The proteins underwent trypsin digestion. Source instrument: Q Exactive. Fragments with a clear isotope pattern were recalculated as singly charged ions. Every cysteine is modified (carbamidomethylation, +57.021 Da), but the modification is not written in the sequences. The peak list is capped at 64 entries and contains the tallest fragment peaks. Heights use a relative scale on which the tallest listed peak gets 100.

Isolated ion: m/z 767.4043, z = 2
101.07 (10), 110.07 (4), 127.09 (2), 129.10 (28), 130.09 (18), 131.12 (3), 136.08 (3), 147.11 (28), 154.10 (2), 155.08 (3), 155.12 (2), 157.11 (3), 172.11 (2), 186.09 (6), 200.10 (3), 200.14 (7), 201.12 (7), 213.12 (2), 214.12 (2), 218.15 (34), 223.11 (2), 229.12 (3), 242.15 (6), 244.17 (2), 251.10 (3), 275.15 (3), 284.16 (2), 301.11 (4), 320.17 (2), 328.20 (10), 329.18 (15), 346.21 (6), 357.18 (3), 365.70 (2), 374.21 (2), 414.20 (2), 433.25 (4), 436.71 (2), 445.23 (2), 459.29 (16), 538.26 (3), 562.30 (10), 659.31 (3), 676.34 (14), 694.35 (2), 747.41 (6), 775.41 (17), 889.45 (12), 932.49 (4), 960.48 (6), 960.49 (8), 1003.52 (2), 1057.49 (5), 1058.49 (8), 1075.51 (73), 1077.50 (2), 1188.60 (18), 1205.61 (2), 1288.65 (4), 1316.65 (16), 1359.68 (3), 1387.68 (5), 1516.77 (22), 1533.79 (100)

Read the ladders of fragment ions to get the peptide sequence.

With m/z 767.4043 and charge 2+, the precursor has a neutral mass of 1532.794 Da.

y series, C-terminal residue first, counted from water plus a proton (19.018):
y1 147.11: +128.09 = K
y2 218.15: +71.04 = A
y3 346.21: +128.06 = Q
y4 459.29: +113.08 = L/I
Gap from the last y ion to MH+: 1074.51 = an unread stretch

Series: b; read from: N-terminus; start: a proton (1.007):
b2 320.17: +319.16 = a gap, perhaps R + Y
b3 433.25: +113.08 = L/I
b4 562.30: +129.05 = E
b5 676.34: +114.04 = N
b6 775.41: +99.07 = V
b7 889.45: +114.04 = N
b8 960.49: +71.04 = A
b9 1075.51: +115.02 = D
b10 1188.60: +113.09 = L/I
b11 1316.65: +128.05 = Q
b12 1387.68: +71.03 = A
Going from the last b ion to the whole peptide (MH+ minus water): 128.11 = K

Result: [319.16 Da]LENVNADLQAK, incomplete where a mass is shown. L is written for L/I.

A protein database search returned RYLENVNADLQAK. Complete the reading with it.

319.16 Da is RY, whose residues add up to 319.164.
The peptide's calculated mass is 1532.795 Da.

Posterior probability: 0.99
Assigned peaks:
1533.79	parent+
1075.51	b9+
218.15	y2+
147.11	y1+
129.10	y1-H2O+
130.09	y1-NH3+
1188.60	b10+
775.41	b6+
459.29	y4+
1316.65	b11+
329.18	y3-NH3+
676.34	b5+
889.45	b7+
562.30	b4+
328.20	y3-H2O+
101.07	imm Q
960.49	b8+
1058.49	b9-NH3+
201.12	y2-NH3+
200.14	y2-H2O+
186.09	internal NA
242.15	internal LQ
346.21	y3+
747.41	a6+
1387.68	b12+
433.25	b3+
932.49	a8+
1288.65	a11+
301.11	internal NAD
136.08	imm Y
538.26	b9++
200.10	internal QA
1359.68	y12-H2O+
659.31	b5-NH3+
357.18	internal LEN
229.12	internal DL
172.11	internal QA-CO
214.12	internal NV
320.17	b2+
414.20	internal NADL
445.23	b7++
694.35	b12++
436.71	b7-NH3++